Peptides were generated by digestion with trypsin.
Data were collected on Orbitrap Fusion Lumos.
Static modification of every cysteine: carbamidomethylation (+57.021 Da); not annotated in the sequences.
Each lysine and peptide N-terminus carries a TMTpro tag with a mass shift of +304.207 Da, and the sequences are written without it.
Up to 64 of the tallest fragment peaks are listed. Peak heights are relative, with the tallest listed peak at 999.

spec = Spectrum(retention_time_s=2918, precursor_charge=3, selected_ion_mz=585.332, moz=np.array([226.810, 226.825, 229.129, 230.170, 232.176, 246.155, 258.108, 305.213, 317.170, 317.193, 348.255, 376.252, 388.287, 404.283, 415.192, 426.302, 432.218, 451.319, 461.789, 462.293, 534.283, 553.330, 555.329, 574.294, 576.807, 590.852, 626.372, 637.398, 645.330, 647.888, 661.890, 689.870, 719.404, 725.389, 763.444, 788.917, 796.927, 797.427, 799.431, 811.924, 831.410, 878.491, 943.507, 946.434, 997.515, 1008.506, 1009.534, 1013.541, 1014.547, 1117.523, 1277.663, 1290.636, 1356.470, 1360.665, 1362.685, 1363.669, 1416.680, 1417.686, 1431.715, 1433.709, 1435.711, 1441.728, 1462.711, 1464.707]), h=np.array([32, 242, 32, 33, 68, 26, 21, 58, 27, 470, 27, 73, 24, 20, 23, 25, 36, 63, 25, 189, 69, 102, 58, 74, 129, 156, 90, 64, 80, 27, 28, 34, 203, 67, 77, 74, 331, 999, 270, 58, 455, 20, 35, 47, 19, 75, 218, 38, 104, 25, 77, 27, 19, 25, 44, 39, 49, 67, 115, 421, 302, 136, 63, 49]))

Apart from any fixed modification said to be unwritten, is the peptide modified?
No, there is none to report.

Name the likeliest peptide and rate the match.
1. AKDWAAADAAR: firm

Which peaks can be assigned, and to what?
229.129 [y2-NH3], 246.155 [y2], 258.108 [int(AAD)], 305.213 [whole tag], 317.193 [y3], 348.255 [a1], 376.252 [b1], 415.192 [y4-NH3], 432.218 [y4], 462.293 [b3++], 555.329 [b4++], 574.294 [y6], 590.852 [b5++], 626.372 [b6++], 645.330 [y7], 661.890 [b7++], 689.870 [y10++], 719.404 [b8++], 831.410 [y8], 946.434 [y9]

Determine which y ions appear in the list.
y2, y3, y4, y6, y7, y8, y9 and y10.

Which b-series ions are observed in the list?
b1, b3, b4, b5, b6, b7 and b8.

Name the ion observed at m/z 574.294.
It is y6 at m/z 574.294: the last 6 residues (AADAAR), charge 1+.

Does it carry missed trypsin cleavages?
Yes; the enzyme missed 1, after K2.